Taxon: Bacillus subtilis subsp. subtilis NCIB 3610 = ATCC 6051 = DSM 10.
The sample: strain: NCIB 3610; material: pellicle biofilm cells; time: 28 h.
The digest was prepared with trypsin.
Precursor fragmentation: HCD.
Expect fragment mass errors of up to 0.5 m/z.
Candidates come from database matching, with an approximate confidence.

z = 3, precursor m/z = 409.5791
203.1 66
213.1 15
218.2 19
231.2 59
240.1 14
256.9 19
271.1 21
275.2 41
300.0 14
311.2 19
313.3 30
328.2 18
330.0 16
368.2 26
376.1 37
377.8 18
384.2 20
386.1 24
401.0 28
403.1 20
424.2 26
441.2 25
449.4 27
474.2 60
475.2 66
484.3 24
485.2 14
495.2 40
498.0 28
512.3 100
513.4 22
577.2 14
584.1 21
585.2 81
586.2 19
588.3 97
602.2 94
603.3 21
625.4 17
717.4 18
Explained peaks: y_2 +AK (218.2), y_3 +G (275.2), y_4 +Q (403.1), y_5 +A (474.2), y_6 +Q (602.2), b_4 (441.2), b_5 +A (512.3), b_5^2 (256.9), b_6 +I (625.4), y_4-NH3 (386.1), b_3 or b_6^2 (313.3), b_5 13C (513.4), y_6 13C (603.3)
Putative peptide: KLAQAIQAQGAK (prob. 0.99)
Mods: none | Monoisotopic mass: 1225.7143 Da | Intensity explained: 37% | Bonds covered: 7 of 11 | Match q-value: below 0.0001 | Organism: Bacillus subtilis | Residues the ladder does not order: K1-Q4, A11-K12